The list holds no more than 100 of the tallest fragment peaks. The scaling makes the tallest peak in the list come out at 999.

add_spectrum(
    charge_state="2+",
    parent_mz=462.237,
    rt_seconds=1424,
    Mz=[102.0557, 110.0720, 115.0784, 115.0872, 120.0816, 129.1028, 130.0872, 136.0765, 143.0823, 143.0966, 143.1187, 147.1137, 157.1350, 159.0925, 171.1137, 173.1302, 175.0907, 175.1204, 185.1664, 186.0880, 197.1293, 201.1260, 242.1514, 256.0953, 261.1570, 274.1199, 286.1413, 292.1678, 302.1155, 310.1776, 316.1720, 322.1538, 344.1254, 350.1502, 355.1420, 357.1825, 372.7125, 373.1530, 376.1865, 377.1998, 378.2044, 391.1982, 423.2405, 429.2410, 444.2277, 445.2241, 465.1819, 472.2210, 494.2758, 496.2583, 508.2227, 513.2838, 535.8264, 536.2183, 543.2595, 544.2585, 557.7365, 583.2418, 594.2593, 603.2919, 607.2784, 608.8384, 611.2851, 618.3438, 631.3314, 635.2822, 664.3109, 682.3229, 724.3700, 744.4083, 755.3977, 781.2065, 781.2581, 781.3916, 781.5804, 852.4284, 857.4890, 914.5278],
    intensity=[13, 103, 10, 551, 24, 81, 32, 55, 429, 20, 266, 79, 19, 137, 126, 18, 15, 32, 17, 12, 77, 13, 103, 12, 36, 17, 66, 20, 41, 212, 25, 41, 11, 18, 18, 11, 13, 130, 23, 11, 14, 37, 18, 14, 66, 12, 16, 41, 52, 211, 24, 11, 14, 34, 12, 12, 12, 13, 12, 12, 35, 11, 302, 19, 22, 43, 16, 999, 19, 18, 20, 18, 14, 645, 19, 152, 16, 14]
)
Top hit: AAVADWYK
Confidence: high
PTMs: none
Chemical formula: C44H62N10O12
Theoretical neutral mass: 922.4549 Da
Bond coverage: 7 of 7
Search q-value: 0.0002
Residues the ladder does not order: none
Marked peaks: {"147.1137": "y1 +K", "310.1776": "y2 +Y", "496.2583": "y3 +W", "611.2851": "y4 +D", "682.3229": "y5 +A", "781.3916": "y6 +V", "391.1982": "y6++", "852.4284": "y7 +A", "143.0823": "b2 +AA", "242.1514": "b3 +V", "129.1028": "y1-H2O", "130.0872": "y1-NH3", "292.1678": "y2-H2O", "594.2593": "y4-NH3", "664.3109": "y5-H2O", "115.0872": "a2", "143.1187": "AV-CO internal", "171.1137": "AV internal", "274.1199": "DW-CO internal", "286.1413": "VAD internal", "302.1155": "DW internal", "322.1538": "WY-CO internal", "350.1502": "WY internal", "373.1530": "ADW internal", "465.1819": "DWY internal", "472.2210": "VADW internal", "536.2183": "ADWY internal", "136.0765": "imm(Y)", "159.0925": "imm(W)"}

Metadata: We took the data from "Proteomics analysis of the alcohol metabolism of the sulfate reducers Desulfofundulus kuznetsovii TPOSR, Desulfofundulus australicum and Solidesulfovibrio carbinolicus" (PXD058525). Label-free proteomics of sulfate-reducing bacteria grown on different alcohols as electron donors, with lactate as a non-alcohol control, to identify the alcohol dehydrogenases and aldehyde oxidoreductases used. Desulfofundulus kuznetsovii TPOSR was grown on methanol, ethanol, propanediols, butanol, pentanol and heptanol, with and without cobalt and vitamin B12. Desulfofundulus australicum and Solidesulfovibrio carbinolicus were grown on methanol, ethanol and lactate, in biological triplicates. Sample details: material: cells; genotype: wild type; treatment: electron donor: methanol; dose: 20 mM; medium: sulfate basal medium with cobalt and vitamin B12; time: mid-exponential phase. Protease for the digest: trypsin. Measured on Orbitrap Exploris 480 (HCD).